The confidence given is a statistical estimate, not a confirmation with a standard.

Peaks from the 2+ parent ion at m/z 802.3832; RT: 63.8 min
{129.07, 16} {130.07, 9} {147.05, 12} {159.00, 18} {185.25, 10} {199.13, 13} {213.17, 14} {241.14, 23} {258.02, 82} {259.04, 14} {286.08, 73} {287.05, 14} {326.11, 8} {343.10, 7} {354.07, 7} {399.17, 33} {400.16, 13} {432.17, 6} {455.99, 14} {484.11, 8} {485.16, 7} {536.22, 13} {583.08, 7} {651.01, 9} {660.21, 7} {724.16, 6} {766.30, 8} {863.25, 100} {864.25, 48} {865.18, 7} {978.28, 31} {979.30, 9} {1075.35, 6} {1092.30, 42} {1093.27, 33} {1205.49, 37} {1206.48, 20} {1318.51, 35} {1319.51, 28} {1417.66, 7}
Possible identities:
1. WVLLNDPDDSSSGAK - 0.99
Mods: none; Molecular formula: C69H106N18O26; Precursor mass error: -0.4 ppm; Explained intensity: 78%; Observed mass: 1602.752 Da
Identified fragments:
147.05  y1
536.22  y6
326.11  y7(2+)
766.30  y8
863.25  y9
978.28  y10
1092.30  y11
1205.49  y12
1318.51  y13
660.21  y13(2+)
1417.66  y14
286.08  b2
399.17  b3
129.07  y1-H2O
1075.35  y11-NH3
724.16  b6-NH3
258.02  a2
400.16  b3 isotope
864.25  y9 isotope
979.30  y10 isotope
1093.27  y11 isotope
1206.48  y12 isotope
1319.51  y13 isotope

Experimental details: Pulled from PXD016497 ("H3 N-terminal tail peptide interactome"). The sample is from Xenopus laevis. Conditions of this sample: material: egg extract; extract: biotinylated H3.3 N-terminal tail peptide pull-down, streptavidin beads. The protein sample was treated with trypsin for digestion. Instrument = Orbitrap Fusion; fragmentation = HCD. Fragments were measured at unit resolution, so match them within 0.5 m/z.